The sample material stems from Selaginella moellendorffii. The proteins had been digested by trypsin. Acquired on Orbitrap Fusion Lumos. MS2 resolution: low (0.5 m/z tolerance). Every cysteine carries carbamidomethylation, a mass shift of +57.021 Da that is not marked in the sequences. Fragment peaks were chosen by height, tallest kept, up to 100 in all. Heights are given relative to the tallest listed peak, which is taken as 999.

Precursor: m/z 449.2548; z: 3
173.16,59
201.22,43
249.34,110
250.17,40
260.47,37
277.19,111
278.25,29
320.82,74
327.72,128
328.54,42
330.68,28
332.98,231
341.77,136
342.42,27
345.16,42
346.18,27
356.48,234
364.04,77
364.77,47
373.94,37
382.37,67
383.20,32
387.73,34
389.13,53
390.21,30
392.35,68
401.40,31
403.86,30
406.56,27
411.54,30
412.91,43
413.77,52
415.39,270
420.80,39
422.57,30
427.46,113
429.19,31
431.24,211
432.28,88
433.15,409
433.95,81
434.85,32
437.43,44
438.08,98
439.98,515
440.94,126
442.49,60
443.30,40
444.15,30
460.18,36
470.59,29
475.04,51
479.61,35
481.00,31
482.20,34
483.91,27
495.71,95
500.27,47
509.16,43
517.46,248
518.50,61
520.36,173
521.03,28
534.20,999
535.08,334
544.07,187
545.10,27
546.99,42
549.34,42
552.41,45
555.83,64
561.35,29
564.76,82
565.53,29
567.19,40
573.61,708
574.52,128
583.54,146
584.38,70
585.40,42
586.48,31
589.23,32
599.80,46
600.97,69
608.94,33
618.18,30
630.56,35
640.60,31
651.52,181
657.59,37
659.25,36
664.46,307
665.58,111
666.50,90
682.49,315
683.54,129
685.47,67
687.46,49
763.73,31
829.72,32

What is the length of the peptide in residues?
Residues: 11.

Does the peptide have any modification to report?
No reportable modification.

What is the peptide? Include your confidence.
SLRPEVFQELK [99%]

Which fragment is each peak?
* 573.61 = y9++
* 682.49 = b6+
* 664.46 = y5+
* 415.39 = b7++
* 517.46 = y4+
* 332.98 = y5++ or b6-H2O++
* 544.07 = b9++
* 583.54 = b5+
* 341.77 = b6++
* 683.54 = b6+ isotope
* 665.58 = y5+ isotope
* 438.08 = y7-H2O++
* 495.71 = y8++
* 584.38 = b5+ isotope
* 518.50 = y4+ isotope
* 201.22 = b2+

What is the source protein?
Uncharacterized protein (SELMODRAFT_427523, D8SZV8), residues 147 to 157.

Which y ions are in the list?
y4, y5, y8 and y9.

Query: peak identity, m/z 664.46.
Peak m/z 664.46 -> y5+: the last 5 residues (FQELK), charge 1+.